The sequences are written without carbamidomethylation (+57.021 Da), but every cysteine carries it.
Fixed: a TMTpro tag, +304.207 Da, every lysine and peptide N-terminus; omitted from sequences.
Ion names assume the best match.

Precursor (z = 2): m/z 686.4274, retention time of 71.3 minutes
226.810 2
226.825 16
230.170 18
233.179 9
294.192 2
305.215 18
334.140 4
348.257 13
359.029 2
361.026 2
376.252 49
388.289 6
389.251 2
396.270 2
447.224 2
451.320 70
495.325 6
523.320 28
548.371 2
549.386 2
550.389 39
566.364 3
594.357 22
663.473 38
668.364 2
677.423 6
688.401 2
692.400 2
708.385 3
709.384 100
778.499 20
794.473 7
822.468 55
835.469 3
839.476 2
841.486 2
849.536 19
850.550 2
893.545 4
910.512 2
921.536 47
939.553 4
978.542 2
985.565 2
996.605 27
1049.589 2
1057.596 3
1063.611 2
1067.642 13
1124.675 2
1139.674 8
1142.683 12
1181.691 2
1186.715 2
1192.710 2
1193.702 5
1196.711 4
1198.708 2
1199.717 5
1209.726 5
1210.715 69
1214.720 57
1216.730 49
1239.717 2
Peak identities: y1 451.320, y2 550.389, y3 663.473, y4 778.499, y5 849.536, y6 996.605, b1 376.252, b2 523.320, b3 594.357, b4 709.384, b5 822.468, b6 921.536, a1 348.257, a2 495.325, a3 566.364, a5 794.473, a6 893.545, precursor-H2O(2+) 677.423, internal FAD 334.140, internal FADI 447.224, whole tag 305.215
First choice: AFADIVK - confident
Modifications: only the fixed ones | Chemical formula: C52[13C]14H108N10[15N]4O16 | Theoretical neutral mass: 1370.8419 Da | Explained intensity: 63% | Bond coverage: 6 of 6 | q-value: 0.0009

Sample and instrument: Protease for the digest: trypsin. The mass spectrometer used for acquisition was Orbitrap Fusion Lumos.